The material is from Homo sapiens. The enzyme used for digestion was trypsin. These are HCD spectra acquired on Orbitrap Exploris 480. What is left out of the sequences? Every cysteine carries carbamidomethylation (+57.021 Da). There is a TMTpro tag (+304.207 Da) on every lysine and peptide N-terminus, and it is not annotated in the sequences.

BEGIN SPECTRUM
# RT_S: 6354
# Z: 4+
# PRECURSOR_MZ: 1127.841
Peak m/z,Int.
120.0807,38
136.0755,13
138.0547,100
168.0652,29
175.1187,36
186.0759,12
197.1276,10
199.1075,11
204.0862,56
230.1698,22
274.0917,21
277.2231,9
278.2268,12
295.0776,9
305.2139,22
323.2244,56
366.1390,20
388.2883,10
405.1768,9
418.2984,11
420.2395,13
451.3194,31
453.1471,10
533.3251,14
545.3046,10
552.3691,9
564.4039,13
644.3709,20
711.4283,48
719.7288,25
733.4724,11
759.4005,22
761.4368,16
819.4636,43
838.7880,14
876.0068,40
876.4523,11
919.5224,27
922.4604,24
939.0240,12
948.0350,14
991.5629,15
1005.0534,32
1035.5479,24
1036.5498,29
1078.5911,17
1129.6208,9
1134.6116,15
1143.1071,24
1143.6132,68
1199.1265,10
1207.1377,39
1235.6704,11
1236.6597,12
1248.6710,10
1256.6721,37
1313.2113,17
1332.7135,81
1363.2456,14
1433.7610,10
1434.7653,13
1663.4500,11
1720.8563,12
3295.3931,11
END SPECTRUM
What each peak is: 175.12: y1 +R; 545.30: y4 +QEL; 644.37: y5 +V; 759.40: y6 +D; 922.46: y7 +Y; 1035.55: y8 +L; 1134.61: y9 +V; 1235.67: y10 +T; 1332.71: y11 +P; 1433.76: y12 +T; 420.24: b1 +D; 533.33: b2 +L; 761.44: b4 +ID; 876.45: b5 +D; 711.43: b7²⁺ +LK; 819.46: b9²⁺ +SE; 876.01: b10²⁺ +L; 919.52: b11²⁺ +S; 948.04: b12²⁺ +G; 1005.05: b13²⁺ +N; 1078.59: b14²⁺ +F; 1143.11: b15²⁺ +E; 1207.14: b16²⁺ +Q; 1256.67: b17²⁺ +V; 1313.21: b18²⁺ +I; 1720.86: y15-CH4SO; 939.02: b12-H2O²⁺; 199.11: int(TP); 295.08: int(M[Oxidation]M[Oxidation]); 405.18: int(FEQ); 453.15: int(GM[Oxidation]M[Oxidation]T); 120.08: imm(F); 136.08: imm(Y); 305.21: whole tag; 1036.55: y8 iso1; 1434.77: y12 iso1
Peptide candidates:
1. DLIDDLKSELSGNFEQVIVGM[Oxidation]M[Oxidation]TPTVLYDVQELR (prob. 0.99)
PTMs: oxidation on M21 and oxidation on M22
Molecular formula: C186[13C]14H325N43[15N]4O65S2
Share of listed intensity explained: 57%
Backbone bonds with an ion: 25 of 33
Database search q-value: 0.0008
Order not shown by the fragments: I3-D4, L6-K7, S8-E9, V19-M22, Q31-L33